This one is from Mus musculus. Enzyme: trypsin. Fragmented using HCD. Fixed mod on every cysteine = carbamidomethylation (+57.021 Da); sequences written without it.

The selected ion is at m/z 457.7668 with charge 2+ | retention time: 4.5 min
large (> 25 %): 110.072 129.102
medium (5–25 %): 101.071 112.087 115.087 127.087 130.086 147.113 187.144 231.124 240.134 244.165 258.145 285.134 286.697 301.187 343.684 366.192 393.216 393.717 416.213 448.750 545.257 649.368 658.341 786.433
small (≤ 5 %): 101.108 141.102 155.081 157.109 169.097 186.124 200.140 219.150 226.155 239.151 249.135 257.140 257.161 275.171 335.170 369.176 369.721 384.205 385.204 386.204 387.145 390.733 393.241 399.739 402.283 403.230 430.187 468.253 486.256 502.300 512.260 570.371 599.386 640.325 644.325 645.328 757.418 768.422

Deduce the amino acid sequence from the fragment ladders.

A precursor at m/z 457.7668 with charge 2+ means a neutral mass of 913.519 Da.

For the y series, read from the C-terminus and start from water plus a proton (19.018):
y1 147.113: +128.095 = K
y2 275.171: +128.058 = Q
y3 403.230: +128.059 = Q
y4 502.300: +99.070 = V
y5 649.368: +147.068 = F
y6 786.433: +137.065 = H
Final y -> MH+: 128.09 = K

The matched peptide is KHFVQQK, calculated mass 913.513 Da.

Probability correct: 90%
Explained peaks: y1 147.113 | y2 275.171 | y3 403.230 | y4 502.300 | y5 649.368 | y6 786.433 | y6^2 393.717 | b6 768.422 | y1-H2O 129.102 | y1-NH3 130.086 | y2-H2O 257.161 | y2-NH3 258.145 | y3-NH3 386.204 | y6-NH3^2 385.204 | b2-NH3 249.135 | a1 101.108 | internal HFV 384.205 | internal HFVQ 512.260 | immonium Q 101.071 | immonium H 110.072